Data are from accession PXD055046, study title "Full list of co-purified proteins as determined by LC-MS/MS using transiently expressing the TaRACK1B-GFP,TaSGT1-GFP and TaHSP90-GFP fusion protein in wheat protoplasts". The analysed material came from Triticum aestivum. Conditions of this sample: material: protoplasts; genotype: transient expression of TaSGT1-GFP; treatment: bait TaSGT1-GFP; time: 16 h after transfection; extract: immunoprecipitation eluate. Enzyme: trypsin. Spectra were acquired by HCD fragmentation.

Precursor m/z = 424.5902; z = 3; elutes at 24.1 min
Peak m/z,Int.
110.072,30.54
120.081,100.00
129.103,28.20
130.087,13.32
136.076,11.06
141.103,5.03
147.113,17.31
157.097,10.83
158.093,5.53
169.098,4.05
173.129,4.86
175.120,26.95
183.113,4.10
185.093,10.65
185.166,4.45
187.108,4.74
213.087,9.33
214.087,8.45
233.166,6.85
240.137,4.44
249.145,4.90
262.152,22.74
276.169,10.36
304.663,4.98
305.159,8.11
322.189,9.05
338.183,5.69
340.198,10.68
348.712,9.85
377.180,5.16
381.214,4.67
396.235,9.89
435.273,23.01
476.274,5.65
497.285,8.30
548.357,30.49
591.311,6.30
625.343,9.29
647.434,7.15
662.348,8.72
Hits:
1. RKPDQVIIFR (99%)
Modified residues: none | Matched intensity: 49% | Backbone bonds with an ion: 6 of 9 | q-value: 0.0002 | Observed mass: 1270.749 Da
Explained peaks: 175.120 y1, 322.189 y2, 435.273 y3, 548.357 y4, 497.285 b4, 249.145 b4²⁺, 625.343 b5, 158.093 y1-NH3, 305.159 y2-NH3, 240.137 b4-H2O²⁺, 304.663 b5-NH3²⁺, 185.093 internal PD-CO, 213.087 internal PD, 120.081 imm F